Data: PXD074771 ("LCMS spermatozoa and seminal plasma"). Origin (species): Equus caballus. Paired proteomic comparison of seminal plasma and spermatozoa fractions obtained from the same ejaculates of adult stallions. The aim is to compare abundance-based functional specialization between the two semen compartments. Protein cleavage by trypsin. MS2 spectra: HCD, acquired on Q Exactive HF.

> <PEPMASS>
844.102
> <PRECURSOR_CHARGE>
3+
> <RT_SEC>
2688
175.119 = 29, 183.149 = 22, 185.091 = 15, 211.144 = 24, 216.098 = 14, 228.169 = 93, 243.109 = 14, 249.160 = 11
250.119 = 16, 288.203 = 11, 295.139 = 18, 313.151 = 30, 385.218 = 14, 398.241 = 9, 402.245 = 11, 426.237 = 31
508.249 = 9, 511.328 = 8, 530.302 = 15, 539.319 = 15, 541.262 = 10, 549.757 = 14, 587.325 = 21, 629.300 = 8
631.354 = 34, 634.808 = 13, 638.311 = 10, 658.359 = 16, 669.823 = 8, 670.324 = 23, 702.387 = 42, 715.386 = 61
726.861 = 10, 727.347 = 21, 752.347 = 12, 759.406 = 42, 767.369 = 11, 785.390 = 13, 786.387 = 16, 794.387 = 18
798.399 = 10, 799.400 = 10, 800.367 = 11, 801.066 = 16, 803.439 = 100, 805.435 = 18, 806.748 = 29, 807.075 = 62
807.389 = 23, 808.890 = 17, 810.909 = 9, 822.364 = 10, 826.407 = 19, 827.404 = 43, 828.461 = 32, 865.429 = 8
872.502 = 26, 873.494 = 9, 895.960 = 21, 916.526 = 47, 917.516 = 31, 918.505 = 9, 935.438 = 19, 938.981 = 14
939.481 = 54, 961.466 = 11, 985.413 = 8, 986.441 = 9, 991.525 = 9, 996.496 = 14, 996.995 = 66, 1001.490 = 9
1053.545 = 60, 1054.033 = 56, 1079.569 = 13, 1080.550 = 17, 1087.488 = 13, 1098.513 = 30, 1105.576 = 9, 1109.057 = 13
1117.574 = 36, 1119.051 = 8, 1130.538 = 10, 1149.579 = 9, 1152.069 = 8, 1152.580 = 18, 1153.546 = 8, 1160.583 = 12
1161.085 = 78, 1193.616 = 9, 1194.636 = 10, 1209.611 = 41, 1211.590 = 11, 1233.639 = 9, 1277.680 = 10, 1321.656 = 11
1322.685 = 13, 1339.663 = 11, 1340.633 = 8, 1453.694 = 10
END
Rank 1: no confident match